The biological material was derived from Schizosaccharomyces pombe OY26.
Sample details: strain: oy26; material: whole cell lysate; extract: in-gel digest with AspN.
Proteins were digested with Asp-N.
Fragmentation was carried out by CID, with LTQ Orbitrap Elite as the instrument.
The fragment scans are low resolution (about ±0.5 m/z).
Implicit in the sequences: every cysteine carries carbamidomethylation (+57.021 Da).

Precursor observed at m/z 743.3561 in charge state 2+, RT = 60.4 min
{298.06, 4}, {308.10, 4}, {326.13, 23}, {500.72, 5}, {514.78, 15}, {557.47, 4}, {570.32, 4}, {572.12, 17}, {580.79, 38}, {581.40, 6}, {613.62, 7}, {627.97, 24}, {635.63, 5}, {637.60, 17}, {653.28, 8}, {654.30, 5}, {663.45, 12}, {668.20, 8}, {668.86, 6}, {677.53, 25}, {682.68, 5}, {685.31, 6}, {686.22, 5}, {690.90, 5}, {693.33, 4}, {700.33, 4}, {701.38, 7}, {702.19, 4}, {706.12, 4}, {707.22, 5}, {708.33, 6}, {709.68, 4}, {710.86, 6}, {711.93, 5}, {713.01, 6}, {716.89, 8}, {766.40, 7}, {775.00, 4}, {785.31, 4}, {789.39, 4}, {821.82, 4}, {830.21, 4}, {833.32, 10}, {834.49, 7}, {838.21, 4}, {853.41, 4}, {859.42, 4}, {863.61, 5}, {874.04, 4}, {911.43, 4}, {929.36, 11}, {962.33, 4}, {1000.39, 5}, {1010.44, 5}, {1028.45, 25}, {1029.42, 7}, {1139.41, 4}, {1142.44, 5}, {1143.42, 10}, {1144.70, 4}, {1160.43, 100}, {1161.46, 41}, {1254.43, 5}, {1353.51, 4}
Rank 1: DPIPTEGKTAEDVN (99%)
PTMs: none | Calculated mass: 1484.6995 Da | Cleavages seen: 7 of 13 | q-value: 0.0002 | Organism: Schizosaccharomyces pombe | Precursor neutral mass: 1484.698 Da | Residues whose order the peaks leave open: D1-P2, P4-T5, G7-A10, V13-N14
Interpreted peaks: {"y8": 833.32, "y9": 962.33, "y11": 1160.43, "y11++": 580.79, "y12++": 637.60, "b3": 326.13, "b6": 653.28, "b10": 1010.44, "b11": 1139.41, "b12": 1254.43, "b12++": 627.97, "y11-H2O": 1142.44, "y11-NH3": 1143.42, "b3-H2O": 308.10, "a3": 298.06, "a9": 911.43, "y11-H2O++ or y11-NH3++": 572.12, "y11 13C": 1161.46}